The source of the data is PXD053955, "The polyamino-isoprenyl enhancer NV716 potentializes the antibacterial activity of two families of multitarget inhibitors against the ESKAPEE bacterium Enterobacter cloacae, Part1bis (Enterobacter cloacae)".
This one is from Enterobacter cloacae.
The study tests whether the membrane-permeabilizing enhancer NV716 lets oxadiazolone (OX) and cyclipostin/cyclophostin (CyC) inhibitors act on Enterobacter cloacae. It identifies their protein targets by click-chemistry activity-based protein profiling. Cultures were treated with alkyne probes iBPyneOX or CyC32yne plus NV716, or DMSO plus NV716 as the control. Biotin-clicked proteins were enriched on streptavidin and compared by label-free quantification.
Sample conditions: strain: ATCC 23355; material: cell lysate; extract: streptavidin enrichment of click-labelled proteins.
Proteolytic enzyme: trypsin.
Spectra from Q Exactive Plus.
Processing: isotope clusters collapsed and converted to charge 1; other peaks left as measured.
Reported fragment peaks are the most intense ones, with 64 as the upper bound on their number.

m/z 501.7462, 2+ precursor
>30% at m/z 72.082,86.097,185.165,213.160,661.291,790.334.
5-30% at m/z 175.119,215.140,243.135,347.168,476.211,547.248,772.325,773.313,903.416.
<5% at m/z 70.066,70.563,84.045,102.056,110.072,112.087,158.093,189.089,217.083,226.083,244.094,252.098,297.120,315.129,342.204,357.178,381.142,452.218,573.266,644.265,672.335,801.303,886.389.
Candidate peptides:
1) VLENAEGDR [very strong]
Mass error: +0.1 ppm | Share of listed intensity explained: 96% | Backbone bonds with an ion: 7 of 8 | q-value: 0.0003 | Order not fixed by the main ion series: G7-D8
Annotation: 72.082: imm V | 84.045: imm E-H2O | 86.097: imm L/I | 102.056: imm E | 112.087: imm R-NH3 | 158.093: y1-NH3 | 175.119: y1 | 185.165: a2 | 213.160: b2 | 215.140: internal LE-CO | 226.083: internal EN-H2O | 243.135: internal LE | 244.094: internal EN | 297.120: internal ENA-H2O | 315.129: internal ENA | 342.204: b3 | 347.168: y3 | 357.178: internal LEN | 476.211: y4 | 547.248: y5 | 644.265: y6-NH3 | 661.291: y6 | 772.325: y7-H2O | 773.313: y7-NH3 | 790.334: y7 | 886.389: y8-NH3 | 903.416: y8